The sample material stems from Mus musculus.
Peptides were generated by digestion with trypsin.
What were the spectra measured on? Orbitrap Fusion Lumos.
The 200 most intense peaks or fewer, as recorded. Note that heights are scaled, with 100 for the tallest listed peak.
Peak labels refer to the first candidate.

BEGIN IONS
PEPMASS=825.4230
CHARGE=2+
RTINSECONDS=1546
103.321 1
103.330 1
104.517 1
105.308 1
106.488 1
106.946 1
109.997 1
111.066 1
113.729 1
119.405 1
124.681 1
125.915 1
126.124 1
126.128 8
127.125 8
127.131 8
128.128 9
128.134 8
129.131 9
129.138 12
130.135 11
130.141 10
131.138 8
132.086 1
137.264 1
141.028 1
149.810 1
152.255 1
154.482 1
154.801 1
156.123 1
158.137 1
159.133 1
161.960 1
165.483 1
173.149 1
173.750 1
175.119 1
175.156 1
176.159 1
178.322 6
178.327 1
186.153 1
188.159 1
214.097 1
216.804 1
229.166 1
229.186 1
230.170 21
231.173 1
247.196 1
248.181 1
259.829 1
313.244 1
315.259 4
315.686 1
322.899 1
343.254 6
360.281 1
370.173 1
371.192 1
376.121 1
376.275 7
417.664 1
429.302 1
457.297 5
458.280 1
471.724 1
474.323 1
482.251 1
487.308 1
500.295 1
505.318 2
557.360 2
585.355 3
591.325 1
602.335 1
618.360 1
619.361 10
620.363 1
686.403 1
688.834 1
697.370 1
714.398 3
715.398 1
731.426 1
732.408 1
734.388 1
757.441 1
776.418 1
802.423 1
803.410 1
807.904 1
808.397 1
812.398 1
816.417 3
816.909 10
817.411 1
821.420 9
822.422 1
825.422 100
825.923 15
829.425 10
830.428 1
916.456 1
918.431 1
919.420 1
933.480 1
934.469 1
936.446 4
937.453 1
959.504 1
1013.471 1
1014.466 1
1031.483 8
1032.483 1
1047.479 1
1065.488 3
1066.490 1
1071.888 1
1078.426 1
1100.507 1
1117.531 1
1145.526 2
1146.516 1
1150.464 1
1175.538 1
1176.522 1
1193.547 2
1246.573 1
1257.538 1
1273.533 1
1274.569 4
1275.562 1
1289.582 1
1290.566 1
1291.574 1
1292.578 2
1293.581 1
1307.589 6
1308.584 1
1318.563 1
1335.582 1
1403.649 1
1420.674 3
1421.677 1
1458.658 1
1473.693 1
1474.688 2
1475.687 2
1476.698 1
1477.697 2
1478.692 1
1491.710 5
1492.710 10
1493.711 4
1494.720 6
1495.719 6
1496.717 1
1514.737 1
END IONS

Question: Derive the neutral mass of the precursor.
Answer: The neutral mass is 1648.831 Da, from (m/z − 1.00728) × 2.

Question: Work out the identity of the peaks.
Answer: reporter ion (126.124); reporter ion (126.128); reporter ion (127.125); reporter ion (127.131); reporter ion (128.128); reporter ion (128.134); reporter ion (129.131); reporter ion (129.138); reporter ion (130.135); reporter ion (130.141); reporter ion (131.138); intact tag (230.170); intact tag M+1 (231.173); a1+ (315.259); b1+ (343.254); y1+ (376.275); a2+ (429.302); b2+ (457.297); y2-H2O+ (487.308); y2+ (505.318); a3+ (557.360); b3+ (585.355); y3-NH3+ (602.335); y3+ (619.361); y3+ M+1 (620.363); a4+ (686.403); b4-NH3+ (697.370); b4+ (714.398); b4+ M+1 (715.398); y4+ (734.388); y5-H2O+ (803.410); b5-NH3+ (812.398); precursor-H2O++ (816.417); precursor-NH3++ (816.909); precursor-NH3++ M+1 (817.411); y5+ (821.420); y5+ M+1 (822.422); precursor++ (825.422); precursor++ M+1 (825.923); b5+ (829.425); b5+ M+1 (830.428); b6+ (916.456); y6-H2O+ (918.431); y6-NH3+ (919.420); y6+ (936.446); y6+ M+1 (937.453); b7-H2O+ (1013.471); b7-NH3+ (1014.466); b7+ (1031.483); b7+ M+1 (1032.483); y7-H2O+ (1047.479); y7+ (1065.488); y7+ M+1 (1066.490); a8+ (1117.531); b8+ (1145.526); y8-H2O+ (1175.538); y8-NH3+ (1176.522); y8+ (1193.547); a9+ (1246.573); b9-NH3+ (1257.538); b9+ (1274.569); b9+ M+1 (1275.562); y9-H2O+ (1289.582); y9-NH3+ (1290.566); y9-NH3+ M+1 (1291.574); y9+ (1307.589); y9+ M+1 (1308.584)

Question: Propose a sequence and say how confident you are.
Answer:
1. [+229.1629]-LNQEDSDNEK[+229.1629] (very strong)

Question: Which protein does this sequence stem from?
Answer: Protein Hook homolog 3 (Hook3, Q8BUK6), residues 479 to 488.